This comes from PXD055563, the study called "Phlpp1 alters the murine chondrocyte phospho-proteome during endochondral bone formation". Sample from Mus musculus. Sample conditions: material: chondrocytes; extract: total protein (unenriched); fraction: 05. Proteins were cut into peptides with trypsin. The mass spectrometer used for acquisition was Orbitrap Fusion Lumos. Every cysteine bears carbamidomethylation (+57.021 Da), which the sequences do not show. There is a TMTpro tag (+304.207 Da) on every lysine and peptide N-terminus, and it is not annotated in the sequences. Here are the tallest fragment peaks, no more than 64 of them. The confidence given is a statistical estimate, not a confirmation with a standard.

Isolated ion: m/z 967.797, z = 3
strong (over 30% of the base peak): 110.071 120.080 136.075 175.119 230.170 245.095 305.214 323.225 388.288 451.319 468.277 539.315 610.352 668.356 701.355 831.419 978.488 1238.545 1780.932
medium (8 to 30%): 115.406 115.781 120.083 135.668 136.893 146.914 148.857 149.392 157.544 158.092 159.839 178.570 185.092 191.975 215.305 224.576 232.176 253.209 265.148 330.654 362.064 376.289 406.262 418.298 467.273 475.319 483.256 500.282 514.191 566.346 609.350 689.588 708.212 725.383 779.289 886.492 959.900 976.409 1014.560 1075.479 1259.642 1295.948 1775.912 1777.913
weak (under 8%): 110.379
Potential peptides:
1) YAEYFISPM[Oxidation]LQYVCDNSPEVR (0.99)
Modifications: oxidation on M9; Elemental formula: C124[13C]7H194N28[15N]2O40S2; Theoretical neutral mass: 2900.3686 Da; Bonds covered: 11 of 20; Protein match: Importin-5 (Ipo5, Q8BKC5); Protein positions: 902-922; Measured neutral mass: 2900.369 Da; Order not fixed by the main ion series: I6-Q11, C14-D15, N16-S17, P18-V20
Peaks accounted for: 120.080 is F immonium | 136.075 is Y immonium | 158.092 is y1-NH3 | 175.119 is y1 | 305.214 is tag ion | 468.277 is b1 | 483.256 is y4-NH3 | 500.282 is y4 | 539.315 is b2 | 668.356 is b3 | 701.355 is y6 | 831.419 is b4 | 976.409 is y8 | 978.488 is b5 | 1075.479 is y9 | 1238.545 is y10